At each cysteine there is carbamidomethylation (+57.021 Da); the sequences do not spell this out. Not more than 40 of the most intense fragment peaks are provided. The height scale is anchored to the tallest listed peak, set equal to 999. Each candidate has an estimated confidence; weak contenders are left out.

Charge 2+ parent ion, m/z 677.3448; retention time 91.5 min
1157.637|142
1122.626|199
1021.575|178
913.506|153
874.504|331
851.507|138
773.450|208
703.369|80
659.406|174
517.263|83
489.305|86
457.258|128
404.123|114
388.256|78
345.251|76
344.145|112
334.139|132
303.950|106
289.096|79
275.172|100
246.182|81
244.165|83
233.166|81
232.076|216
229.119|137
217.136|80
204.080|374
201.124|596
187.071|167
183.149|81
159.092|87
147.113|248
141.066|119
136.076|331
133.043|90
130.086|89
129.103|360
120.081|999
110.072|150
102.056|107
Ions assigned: 129.103 (y1-H2O), 130.086 (y1-NH3), 133.043 (a1), 136.076 (imm(Y)), 147.113 (y1), 204.080 (a2), 232.076 (b2), 246.182 (y2), 289.096 (b3), 345.251 (y3), 404.123 (b4), 851.507 (y7), 1122.626 (y10)
Suggested sequence: CAGDVYMLVVVK (prob. 0.90)
Chemical formula: C60H100N14O17S2; Monoisotopic mass: 1352.6832 Da; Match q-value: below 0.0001; Protein match: UDP-GlcNAc:betaGal beta-1,3-N-acetylglucosaminyltransferase 7 (B3gnt7, Q8K0J2); Location: 126-137; Protein's organism: Mus musculus

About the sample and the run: The sample was prepared from Mus musculus. The sample: genotype: wild type; health: healthy. Protein digestion was performed with trypsin. The peptide ions were fragmented by HCD; the mass spectrometer was Q Exactive HF-X.